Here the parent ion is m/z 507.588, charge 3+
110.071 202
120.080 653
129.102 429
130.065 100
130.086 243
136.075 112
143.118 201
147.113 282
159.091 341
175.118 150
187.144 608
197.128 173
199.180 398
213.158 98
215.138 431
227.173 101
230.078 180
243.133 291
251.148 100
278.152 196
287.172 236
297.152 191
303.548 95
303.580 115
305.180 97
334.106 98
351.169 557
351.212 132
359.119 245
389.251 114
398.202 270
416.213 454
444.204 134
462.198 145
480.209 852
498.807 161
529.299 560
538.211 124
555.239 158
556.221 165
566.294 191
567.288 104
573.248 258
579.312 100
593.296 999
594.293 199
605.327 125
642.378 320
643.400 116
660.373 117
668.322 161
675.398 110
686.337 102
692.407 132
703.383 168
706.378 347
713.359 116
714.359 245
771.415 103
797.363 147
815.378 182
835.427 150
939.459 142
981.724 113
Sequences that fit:
1. TLNDELEIIEGM[Oxidation]K [near certain, 99%]
Modifications: oxidation on M12; Monoisotopic mass: 1519.7440 Da; Order not shown by the fragments: T1-L2, N3-D4, G11-M12
Peaks accounted for:
129.10 y1-H2O
130.09 y1-NH3
147.11 y1
187.14 a2
197.13 b2-H2O
199.18 int II-CO
215.14 b2
227.17 int II
230.08 int ND
243.13 int EL
287.17 y3-CH4SO
297.15 y5++
334.11 int EGM[Oxidation]
351.17 y3
359.12 int NDE
416.21 a4
444.20 b4
462.20 y4-H2O
480.21 y4
529.30 y5-CH4SO
555.24 b5-H2O
556.22 b5-NH3
573.25 b5
593.30 y5
642.38 y6-CH4SO
668.32 b6-H2O
686.34 b6
706.38 y6
797.36 b7-H2O
815.38 b7
835.43 y7
Probable co-eluting peptide: IGAIHSLIFGGFASK (3+, m/z 506.62): y3 305.18, y6 566.29, b7 692.41, y7 713.36

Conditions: The sample derives from Bos taurus. Experimental condition: strain: German Holstein; material: kidney cortex and medulla; medium: total mixed ration, 15% crude protein. Proteins were subjected to digestion with trypsin. Acquisition was done on Q Exactive HF.